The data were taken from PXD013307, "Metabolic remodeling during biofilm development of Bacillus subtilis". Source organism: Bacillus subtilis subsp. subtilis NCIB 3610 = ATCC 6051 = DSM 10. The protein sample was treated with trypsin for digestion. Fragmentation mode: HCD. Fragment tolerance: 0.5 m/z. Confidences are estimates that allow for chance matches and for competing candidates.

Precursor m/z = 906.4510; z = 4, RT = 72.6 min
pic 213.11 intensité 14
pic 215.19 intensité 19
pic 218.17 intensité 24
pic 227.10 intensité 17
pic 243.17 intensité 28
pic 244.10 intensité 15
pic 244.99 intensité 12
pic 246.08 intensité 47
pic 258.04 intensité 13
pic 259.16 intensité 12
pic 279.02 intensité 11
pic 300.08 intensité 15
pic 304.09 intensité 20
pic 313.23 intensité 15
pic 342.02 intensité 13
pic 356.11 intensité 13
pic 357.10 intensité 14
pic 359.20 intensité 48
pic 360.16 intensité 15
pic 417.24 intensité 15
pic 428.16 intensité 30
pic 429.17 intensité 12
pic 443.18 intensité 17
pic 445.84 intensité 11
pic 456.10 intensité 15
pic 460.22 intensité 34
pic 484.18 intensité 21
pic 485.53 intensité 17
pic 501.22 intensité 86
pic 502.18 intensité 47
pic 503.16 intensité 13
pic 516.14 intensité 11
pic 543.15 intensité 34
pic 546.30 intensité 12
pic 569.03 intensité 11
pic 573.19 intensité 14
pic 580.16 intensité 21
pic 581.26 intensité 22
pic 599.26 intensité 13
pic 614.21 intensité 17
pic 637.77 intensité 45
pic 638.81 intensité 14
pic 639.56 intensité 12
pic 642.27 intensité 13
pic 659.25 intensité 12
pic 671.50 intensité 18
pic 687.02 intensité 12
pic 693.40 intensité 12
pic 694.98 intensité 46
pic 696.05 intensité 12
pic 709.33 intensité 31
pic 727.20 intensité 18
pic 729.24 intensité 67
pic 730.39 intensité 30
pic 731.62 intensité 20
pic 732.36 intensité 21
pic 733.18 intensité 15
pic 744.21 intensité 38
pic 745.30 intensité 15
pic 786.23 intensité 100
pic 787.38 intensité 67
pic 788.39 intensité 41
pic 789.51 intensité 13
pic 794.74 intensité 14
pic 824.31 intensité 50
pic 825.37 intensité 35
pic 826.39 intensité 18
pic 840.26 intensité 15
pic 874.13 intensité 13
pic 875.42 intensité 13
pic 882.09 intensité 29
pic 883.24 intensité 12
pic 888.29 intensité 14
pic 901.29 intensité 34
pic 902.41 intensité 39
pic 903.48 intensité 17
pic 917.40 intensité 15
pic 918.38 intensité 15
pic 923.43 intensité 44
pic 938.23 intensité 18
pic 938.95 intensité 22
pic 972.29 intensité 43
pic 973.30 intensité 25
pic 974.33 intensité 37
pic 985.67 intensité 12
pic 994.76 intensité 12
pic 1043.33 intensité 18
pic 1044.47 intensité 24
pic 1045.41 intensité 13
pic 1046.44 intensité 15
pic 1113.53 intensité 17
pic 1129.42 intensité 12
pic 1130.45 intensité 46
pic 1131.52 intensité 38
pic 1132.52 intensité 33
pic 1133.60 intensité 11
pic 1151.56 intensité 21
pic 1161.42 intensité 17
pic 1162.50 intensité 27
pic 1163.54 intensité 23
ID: IELGEETNDELYDLLLLADPSKDIVDEYLER [near certain]
Modifications: none
Chemical formula: C160H252N36O59
Monoisotopic mass: 3621.7825 Da
Matched intensity: 16%
Backbone bonds with an ion: 11 of 30
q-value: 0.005
Organism: Bacillus subtilis
Neutral mass: 3621.775 Da
Residues whose order the peaks leave open: I1-E2, G4-E10, L11-L16, L17-K22, D23-I24, E30-R31
Labelled peaks:
m/z 215.19: a2
m/z 243.17: b2
m/z 304.09: y2
m/z 356.11: b3
m/z 417.24: y3
m/z 580.16: y4
m/z 709.33: y5
m/z 824.31: y6
m/z 882.09: y15²⁺
m/z 923.43: y7
m/z 1130.45: b10
m/z 1131.52: b10 13C
m/z 1151.56: y9